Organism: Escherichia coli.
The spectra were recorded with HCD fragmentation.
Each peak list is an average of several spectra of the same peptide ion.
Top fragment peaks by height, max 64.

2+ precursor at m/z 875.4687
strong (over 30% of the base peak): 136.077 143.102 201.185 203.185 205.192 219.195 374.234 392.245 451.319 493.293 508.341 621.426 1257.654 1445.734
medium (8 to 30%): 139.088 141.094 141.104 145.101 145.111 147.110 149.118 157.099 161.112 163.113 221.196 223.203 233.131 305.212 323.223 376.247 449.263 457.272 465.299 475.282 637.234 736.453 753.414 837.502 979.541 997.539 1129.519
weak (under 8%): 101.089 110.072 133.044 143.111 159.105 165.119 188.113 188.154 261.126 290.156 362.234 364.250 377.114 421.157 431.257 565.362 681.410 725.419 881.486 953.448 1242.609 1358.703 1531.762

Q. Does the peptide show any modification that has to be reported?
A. Yes. Mods: an iTRAQ 8-plex tag on the N-terminus, carbamidomethylation on C5 and an iTRAQ 8-plex tag on K10.

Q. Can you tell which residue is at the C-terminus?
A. That is lysine (K).

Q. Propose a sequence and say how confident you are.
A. (+304.21)-STPYC(+57.02)TDIGK(+304.21)
Reliability: 99%
Competing matches: nothing close

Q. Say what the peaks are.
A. [(133.044, "C(cam) immonium"), (136.077, "Y immonium"), (305.212, "whole tag"), (364.250, "a1"), (377.114, "internal C(+57.02)TD"), (392.245, "b1"), (421.157, "internal PYC(+57.02)"), (451.319, "y1"), (465.299, "a2"), (475.282, "b2-H2O"), (493.293, "b2"), (508.341, "y2"), (621.426, "y3"), (637.234, "internal PYC(+57.02)TD"), (725.419, "a4"), (736.453, "y4"), (753.414, "b4"), (837.502, "y5"), (997.539, "y6"), (1129.519, "b7"), (1242.609, "b8"), (1257.654, "y8"), (1358.703, "y9")]

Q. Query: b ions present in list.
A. b1, b2, b4, b7 and b8.

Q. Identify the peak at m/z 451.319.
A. At m/z 451.319 the ion is y1, which denotes the last residue (K), charge 1+.